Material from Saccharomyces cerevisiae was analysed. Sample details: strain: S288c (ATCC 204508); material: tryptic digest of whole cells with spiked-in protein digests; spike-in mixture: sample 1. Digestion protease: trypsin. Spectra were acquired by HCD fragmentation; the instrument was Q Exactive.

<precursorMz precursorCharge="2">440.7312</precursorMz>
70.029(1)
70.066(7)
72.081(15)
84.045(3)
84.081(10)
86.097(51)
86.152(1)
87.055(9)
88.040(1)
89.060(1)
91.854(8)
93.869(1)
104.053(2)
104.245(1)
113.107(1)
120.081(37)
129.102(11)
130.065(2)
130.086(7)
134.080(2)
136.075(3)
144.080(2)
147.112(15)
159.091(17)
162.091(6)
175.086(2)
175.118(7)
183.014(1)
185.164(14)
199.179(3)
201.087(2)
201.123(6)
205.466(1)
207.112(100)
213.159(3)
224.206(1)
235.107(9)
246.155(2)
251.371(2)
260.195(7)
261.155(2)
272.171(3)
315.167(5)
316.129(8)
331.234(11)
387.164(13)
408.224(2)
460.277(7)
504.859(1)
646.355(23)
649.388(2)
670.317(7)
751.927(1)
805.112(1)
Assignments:
ion	m/z
y1	147.11
y2	260.20
y3	331.23
y4	460.28
y5	646.36
b2	235.11
y1-H2O	129.10
y1-NH3	130.09
y5-NH3^2+	315.17
a2	207.11
int(EA)	201.09
int(WE)	316.13
int(WEA)	387.16
imm. E-H2O	84.05
imm. K-NH3	84.08
imm. L/I	86.10
imm. F	120.08
imm. W	159.09
Proposed peptide: SFWEALK [99%]
PTMs: none
Molecular formula: C43H61N9O11
Calculated mass: 879.4491 Da
Mass error: -1.4 ppm
Source protein: Sulfite reductase [NADPH] subunit beta (MET5, P47169)
Position in protein: 748-754
Organism: Saccharomyces cerevisiae
Order not shown by the fragments: S1-F2